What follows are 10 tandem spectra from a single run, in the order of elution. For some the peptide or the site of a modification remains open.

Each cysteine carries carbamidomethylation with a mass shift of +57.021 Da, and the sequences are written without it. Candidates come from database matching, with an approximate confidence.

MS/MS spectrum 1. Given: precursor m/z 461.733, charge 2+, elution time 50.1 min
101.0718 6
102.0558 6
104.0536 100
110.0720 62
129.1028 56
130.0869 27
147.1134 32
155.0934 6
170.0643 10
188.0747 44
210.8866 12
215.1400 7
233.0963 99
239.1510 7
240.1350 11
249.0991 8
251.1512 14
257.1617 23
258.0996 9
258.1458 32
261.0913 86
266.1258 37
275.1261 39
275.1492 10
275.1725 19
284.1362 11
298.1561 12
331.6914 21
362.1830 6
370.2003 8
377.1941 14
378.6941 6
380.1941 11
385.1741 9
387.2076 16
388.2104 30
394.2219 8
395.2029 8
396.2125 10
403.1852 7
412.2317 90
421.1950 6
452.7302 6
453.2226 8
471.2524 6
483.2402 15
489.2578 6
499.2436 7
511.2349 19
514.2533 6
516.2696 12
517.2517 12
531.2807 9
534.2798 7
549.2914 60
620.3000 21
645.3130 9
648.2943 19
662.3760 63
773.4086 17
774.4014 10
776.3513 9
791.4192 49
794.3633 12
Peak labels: 147.1134 [y1 +K]; 275.1725 [y2 +Q]; 412.2317 [y3 +H]; 549.2914 [y4 +H]; 275.1492 [y4(2+)]; 662.3760 [y5 +L]; 331.6914 [y5(2+)]; 791.4192 [y6 +E]; 396.2125 [y6(2+)]; 261.0913 [b2 +ME]; 511.2349 [b4 +LH]; 648.2943 [b5 +H]; 776.3513 [b6 +Q]; 129.1028 [y1-18]; 130.0869 [y1-17]; 257.1617 [y2-18]; 258.1458 [y2-17]; 394.2219 [y3-18]; 395.2029 [y3-17]; 531.2807 [y4-18]; 773.4086 [y6-18]; 387.2076 [y6-18(2+)]; 233.0963 [a2]; 483.2402 [a4]; 620.3000 [a5]; 452.7302 [precursor-18(2+)]; 453.2226 [precursor-17(2+)]; 251.1512 [LH internal]; 266.1258 [HQ internal]; 275.1261 [HH internal]; 362.1830 [ELH-18 internal]; 380.1941 [ELH internal]; 388.2104 [LHH internal]; 403.1852 [HHQ internal]; 516.2696 [LHHQ internal]; 517.2517 [ELHH internal]; 101.0718 [imm. Q]; 102.0558 [imm. E]; 104.0536 [imm. M]; 110.0720 [imm. H]
Hits:
#1 MELHHQK (confidence 99%)
Specificity: one end was not made by the enzyme

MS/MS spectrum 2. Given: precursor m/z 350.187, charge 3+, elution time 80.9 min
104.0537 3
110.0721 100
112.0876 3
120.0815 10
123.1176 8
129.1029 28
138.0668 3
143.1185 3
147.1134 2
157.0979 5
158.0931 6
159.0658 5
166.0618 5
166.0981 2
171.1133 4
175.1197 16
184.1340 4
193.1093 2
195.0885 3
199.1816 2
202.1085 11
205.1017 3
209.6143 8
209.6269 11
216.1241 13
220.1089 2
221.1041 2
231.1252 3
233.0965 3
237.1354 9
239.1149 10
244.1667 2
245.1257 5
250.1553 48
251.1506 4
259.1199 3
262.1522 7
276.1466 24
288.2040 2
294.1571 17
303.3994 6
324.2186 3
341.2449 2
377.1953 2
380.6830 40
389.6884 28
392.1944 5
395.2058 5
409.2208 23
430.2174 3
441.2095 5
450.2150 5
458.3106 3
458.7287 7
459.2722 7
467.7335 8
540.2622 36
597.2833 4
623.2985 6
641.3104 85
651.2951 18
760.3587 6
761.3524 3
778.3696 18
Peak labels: 175.1197 [y1 +R]; 262.1522 [y2 +S]; 409.2208 [y3 +F]; 540.2622 [y4 +M]; 641.3104 [y5 +T]; 778.3696 [y6 +H]; 389.6884 [y6(2+)]; 467.7335 [y8(2+) +GV]; 171.1133 [b2 +LG]; 158.0931 [y1-17]; 245.1257 [y2-17]; 392.1944 [y3-17]; 623.2985 [y5-18]; 760.3587 [y6-18]; 380.6830 [y6-18(2+)]; 430.2174 [y7-18(2+)]; 458.7287 [y8-18(2+)]; 143.1185 [a2]; 129.1029 [GV-28 internal]; 157.0979 [GV internal]; 205.1017 [TM-28 internal]; 221.1041 [HT-18 internal]; 233.0965 [TM internal]; 237.1354 [VH internal]; 239.1149 [HT internal]; 294.1571 [GVH internal]; 395.2058 [GVHT internal]; 104.0537 [imm. M]; 110.0721 [imm. H]; 112.0876 [imm. R-17]; 120.0815 [imm. F]
Hits:
#1 LGVHTMFSR picked at isotope +1 (confidence 99%)

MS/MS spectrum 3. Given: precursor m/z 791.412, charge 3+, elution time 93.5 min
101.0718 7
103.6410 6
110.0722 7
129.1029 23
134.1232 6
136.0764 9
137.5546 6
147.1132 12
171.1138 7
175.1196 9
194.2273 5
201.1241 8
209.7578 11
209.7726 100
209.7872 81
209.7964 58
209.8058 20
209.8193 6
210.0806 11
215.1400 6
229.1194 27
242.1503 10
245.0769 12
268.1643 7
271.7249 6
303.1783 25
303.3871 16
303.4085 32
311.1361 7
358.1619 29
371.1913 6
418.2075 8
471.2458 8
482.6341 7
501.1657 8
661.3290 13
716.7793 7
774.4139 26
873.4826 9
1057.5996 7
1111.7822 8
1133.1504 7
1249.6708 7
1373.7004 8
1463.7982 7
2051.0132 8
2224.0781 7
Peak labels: 175.1196 [y1 +R]; 303.1783 [y2 +Q]; 418.2075 [y3 +D]; 661.3290 [y5 +KD]; 774.4139 [y6 +L]; 873.4826 [y7 +V]; 1057.5996 [y9 +IA]; 1373.7004 [y13]; 229.1194 [b2 +LD]; 358.1619 [b3 +E]; 471.2458 [b4 +L]; 2051.0132 [b20-17]; 201.1241 [a2]; 371.1913 [ELQ internal]; 101.0718 [imm. Q]
Hits:
#1 LDELQAQQAGSGDIAVLKDDQR picked at isotope +2 (confidence 98%)

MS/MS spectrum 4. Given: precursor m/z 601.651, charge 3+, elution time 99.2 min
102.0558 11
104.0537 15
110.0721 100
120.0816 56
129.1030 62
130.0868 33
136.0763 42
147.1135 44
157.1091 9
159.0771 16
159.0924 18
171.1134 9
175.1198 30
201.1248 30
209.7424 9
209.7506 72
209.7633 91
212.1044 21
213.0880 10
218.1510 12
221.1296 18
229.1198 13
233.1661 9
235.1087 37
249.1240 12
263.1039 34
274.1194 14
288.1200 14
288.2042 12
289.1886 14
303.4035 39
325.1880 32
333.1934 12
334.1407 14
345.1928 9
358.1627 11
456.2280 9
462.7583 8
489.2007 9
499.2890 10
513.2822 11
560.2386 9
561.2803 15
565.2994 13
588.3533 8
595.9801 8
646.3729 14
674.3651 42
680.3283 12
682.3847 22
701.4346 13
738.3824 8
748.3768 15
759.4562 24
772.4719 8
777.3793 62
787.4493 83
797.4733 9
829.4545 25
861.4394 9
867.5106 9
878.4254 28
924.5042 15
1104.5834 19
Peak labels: 147.1135 [y1 +K]; 218.1510 [y2 +A]; 289.1886 [y3 +A]; 565.2994 [y5 +FE]; 680.3283 [y6 +D]; 777.3793 [y7 +P]; 878.4254 [y8 +T]; 561.2803 [b4]; 674.3651 [b5 +I]; 787.4493 [b6 +I]; 924.5042 [b7 +H]; 462.7583 [b7(2+)]; 513.2822 [b8(2+) +T]; 129.1030 [y1-18]; 130.0868 [y1-17]; 201.1248 [y2-17]; 748.3768 [b12-18(2+)]; 646.3729 [a5]; 759.4562 [a6]; 213.0880 [PD internal]; 235.1087 [DF-28 internal]; 263.1039 [DF internal]; 489.2007 [PDFE internal]; 560.2386 [PDFEA internal]; 102.0558 [imm. E]; 110.0721 [imm. H]; 120.0816 [imm. F]
Hits:
#1 RQEFIIHTPDFEAAK picked at isotope +1 (confidence 99%)

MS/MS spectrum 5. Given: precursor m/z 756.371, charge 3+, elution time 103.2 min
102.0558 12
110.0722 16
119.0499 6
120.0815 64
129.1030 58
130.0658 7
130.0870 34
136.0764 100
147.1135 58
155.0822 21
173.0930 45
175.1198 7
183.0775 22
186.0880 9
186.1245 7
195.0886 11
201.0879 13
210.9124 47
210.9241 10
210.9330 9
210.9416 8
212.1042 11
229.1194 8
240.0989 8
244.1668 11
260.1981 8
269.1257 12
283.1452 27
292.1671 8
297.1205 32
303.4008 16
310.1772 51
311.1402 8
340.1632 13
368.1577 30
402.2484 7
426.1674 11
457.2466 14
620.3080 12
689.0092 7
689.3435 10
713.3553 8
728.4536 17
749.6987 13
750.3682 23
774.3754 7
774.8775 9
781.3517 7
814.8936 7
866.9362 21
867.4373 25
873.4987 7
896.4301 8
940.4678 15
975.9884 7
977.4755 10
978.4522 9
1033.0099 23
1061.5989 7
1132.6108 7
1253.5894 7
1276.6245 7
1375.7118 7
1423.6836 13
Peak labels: 147.1135 [y1 +K]; 310.1772 [y2 +Y]; 457.2466 [y3 +F]; 620.3080 [y4 +Y]; 774.3754 [y12(2+)]; 866.9362 [y14(2+) +GK]; 940.4678 [y15(2+) +F]; 975.9884 [y16(2+) +A]; 1033.0099 [y18(2+) +GG]; 689.0092 [y18(3+)]; 201.0879 [b2 +EA]; 129.1030 [y1-18]; 130.0870 [y1-17]; 292.1671 [y2-18]; 183.0775 [b2-18]; 240.0989 [b3-18]; 297.1205 [b4-18]; 368.1577 [b5-18]; 750.3682 [b15-17(2+)]; 102.0558 [a1]; 173.0930 [a2]; 749.6987 [precursor-18(3+)]; 186.0880 [AGG internal]; 186.1245 [GK internal]; 283.1452 [YF-28 internal]; 311.1402 [YF internal]; 120.0815 [imm. F]; 136.0764 [imm. Y]; 689.3435 [y18(3+)+i]; 774.8775 [y12(2+)+i]; 867.4373 [y14(2+)+i]
Hits:
#1 EAGGAFGKLEAAREEEYFYK picked at isotope +2 (confidence 90%)

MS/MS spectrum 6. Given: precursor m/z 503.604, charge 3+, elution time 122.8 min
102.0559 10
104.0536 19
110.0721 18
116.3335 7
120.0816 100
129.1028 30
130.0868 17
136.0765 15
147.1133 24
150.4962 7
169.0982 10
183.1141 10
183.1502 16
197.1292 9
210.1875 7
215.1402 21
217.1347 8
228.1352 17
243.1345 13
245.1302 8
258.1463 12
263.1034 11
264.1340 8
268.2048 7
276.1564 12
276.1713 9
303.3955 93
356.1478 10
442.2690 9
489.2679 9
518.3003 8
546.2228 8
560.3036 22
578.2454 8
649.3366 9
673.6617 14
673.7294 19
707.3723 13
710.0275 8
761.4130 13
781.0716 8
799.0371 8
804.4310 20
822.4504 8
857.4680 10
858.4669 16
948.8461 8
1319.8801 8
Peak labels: 147.1133 [y1 +K]; 489.2679 [y4 +ENV]; 560.3036 [y5 +A]; 707.3723 [y6 +F]; 804.4310 [y7 +P]; 215.1402 [b2 +IT]; 442.2690 [b4 +VQ]; 129.1028 [y1-18]; 130.0868 [y1-17]; 197.1292 [b2-18]; 102.0559 [imm. E]; 120.0816 [imm. F]
Hits:
#1 ITVQFDPFAENVK picked at isotope +1 (confidence 99%)

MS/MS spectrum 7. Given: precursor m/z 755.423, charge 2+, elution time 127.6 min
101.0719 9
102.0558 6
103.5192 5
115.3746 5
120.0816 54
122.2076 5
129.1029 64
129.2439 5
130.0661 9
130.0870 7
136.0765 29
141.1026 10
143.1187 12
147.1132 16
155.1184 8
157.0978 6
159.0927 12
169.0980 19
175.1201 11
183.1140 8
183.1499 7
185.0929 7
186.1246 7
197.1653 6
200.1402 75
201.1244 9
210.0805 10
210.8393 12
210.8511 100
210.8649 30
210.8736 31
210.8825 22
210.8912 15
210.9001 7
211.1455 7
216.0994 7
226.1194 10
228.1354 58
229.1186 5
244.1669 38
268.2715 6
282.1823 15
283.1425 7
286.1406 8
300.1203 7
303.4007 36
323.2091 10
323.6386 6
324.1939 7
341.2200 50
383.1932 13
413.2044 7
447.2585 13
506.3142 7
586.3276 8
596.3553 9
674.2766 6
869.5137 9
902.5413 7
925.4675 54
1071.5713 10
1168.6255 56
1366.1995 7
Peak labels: 147.1132 [y1 +K]; 244.1669 [y2 +P]; 586.3276 [y5 +NLD]; 869.5137 [y8 +LGL]; 1071.5713 [y10 +SD]; 1168.6255 [y11 +P]; 228.1354 [b2 +NL]; 341.2200 [b3 +L]; 129.1029 [y1-18]; 130.0870 [y1-17]; 323.2091 [b3-18]; 324.1939 [b3-17]; 200.1402 [a2]; 286.1406 [DLG internal]; 300.1203 [PSD internal]; 413.2044 [LPSD internal]
Hits:
#1 NLLPSDLGLNLDPK picked at isotope +1 (confidence 99%)

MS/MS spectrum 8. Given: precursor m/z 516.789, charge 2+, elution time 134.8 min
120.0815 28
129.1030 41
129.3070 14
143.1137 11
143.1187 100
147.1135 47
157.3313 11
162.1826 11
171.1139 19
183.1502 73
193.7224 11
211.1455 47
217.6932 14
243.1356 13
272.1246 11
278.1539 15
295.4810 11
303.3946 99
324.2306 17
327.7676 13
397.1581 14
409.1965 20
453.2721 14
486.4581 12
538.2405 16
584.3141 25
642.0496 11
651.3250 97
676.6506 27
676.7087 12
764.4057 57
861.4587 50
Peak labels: 147.1135 [y1 +K]; 278.1539 [y2 +M]; 409.1965 [y3 +M]; 538.2405 [y4 +E]; 651.3250 [y5 +L]; 764.4057 [y6 +L]; 861.4587 [y7 +P]; 171.1139 [b2 +GL]; 129.1030 [y1-18]; 143.1187 [a2]; 183.1502 [LP-28 internal]; 211.1455 [LP internal]; 243.1356 [LE internal]; 324.2306 [LPL internal]; 453.2721 [PLLE internal]; 584.3141 [PLLEM internal]
Hits:
#1 GLPLLEMMK picked at isotope +1 (confidence 99%)

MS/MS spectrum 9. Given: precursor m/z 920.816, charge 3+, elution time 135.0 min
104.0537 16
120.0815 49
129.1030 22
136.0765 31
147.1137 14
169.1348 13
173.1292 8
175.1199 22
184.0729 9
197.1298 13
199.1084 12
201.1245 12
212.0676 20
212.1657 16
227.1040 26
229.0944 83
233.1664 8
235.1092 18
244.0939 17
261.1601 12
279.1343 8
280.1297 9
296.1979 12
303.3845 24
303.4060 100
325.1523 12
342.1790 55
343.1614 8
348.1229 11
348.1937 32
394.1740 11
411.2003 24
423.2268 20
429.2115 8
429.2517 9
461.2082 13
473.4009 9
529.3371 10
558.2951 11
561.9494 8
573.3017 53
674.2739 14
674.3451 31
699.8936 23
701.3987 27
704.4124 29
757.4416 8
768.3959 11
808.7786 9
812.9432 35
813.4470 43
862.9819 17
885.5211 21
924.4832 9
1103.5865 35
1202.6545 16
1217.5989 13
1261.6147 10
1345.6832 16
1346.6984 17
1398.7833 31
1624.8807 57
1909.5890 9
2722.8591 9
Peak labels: 147.1137 [y1 +K]; 573.3017 [y5]; 701.3987 [y6 +K]; 885.5211 [y8 +AI]; 1103.5865 [y10 +SM]; 1202.6545 [y11 +V]; 1398.7833 [y13 +PV]; 699.8936 [y13(2+)]; 1624.8807 [y15 +PE]; 812.9432 [y15(2+)]; 229.0944 [b2 +NN]; 342.1790 [b3 +L]; 429.2115 [b4 +S]; 129.1030 [y1-18]; 212.0676 [b2-17]; 325.1523 [b3-17]; 411.2003 [b4-18]; 169.1348 [VP-28 internal]; 173.1292 [LS-28 internal]; 197.1298 [VP internal]; 199.1084 [PE-28 internal]; 201.1245 [LS internal]; 227.1040 [PE internal]; 233.1664 [IF-28 internal]; 261.1601 [IF internal]; 296.1979 [PVV internal]; 348.1229 [SME internal]; 348.1937 [SIF internal]; 423.2268 [VPEP internal]; 461.2082 [LSME internal]; 104.0537 [imm. M]; 120.0815 [imm. F]; 813.4470 [y15(2+)+i]
Hits:
#1 NNLSMESIFVPEPVVSMAIKPNNTK picked at isotope +1 (confidence 90%)

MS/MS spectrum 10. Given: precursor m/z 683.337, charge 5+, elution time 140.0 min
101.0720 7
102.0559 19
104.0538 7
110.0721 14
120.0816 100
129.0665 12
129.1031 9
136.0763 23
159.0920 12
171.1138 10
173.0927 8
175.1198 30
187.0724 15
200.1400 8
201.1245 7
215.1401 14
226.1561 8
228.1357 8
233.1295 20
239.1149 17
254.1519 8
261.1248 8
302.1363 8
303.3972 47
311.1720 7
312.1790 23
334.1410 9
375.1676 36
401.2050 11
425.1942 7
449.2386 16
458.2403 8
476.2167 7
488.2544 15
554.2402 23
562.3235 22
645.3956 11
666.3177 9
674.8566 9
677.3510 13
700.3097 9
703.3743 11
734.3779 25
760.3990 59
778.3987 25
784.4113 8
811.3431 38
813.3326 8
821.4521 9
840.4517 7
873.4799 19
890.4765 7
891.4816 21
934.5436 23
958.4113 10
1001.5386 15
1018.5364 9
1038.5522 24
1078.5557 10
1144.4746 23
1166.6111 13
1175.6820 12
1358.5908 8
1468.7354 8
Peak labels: 175.1198 [y1 +R]; 312.1790 [y2 +H]; 449.2386 [y3 +H]; 562.3235 [y4 +L]; 677.3510 [y5 +D]; 778.3987 [y6 +T]; 891.4816 [y7 +L]; 1038.5522 [y8 +F]; 1166.6111 [y9 +Q]; 734.3779 [y12(2+) +TAE]; 840.4517 [y14(2+) +LV]; 239.1149 [b2 +HT]; 425.1942 [b3 +W]; 554.2402 [b4 +E]; 811.3431 [b6 +EQ]; 958.4113 [b7 +F]; 1144.4746 [b9 +GE]; 873.4799 [y7-18]; 173.0927 [TA internal]; 187.0724 [GE internal]; 200.1400 [NL-28 internal]; 201.1245 [VT internal]; 215.1401 [IT internal]; 228.1357 [NL internal]; 233.1295 [PY-28 internal]; 261.1248 [PY internal]; 302.1363 [TAE internal]; 334.1410 [FGE internal]; 375.1676 [PYN internal]; 401.2050 [GEIT internal]; 476.2167 [TPYN internal]; 488.2544 [PYNL internal]; 101.0720 [imm. Q]; 102.0559 [imm. E]; 110.0721 [imm. H]; 120.0816 [imm. F]; 136.0763 [imm. Y]; 159.0920 [imm. W]
Hits:
#1 HTWEEQFGEITPYNLVTAEQFLTDLHHR picked at isotope +1 (confidence 65%)
#2 HTWEEQFGEITPYN[Deamidated]LVTAEQFLTDLHHR (confidence 30%)

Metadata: The analysed material came from Drosophila melanogaster. The digestion used trypsin. Fragmentation type: HCD.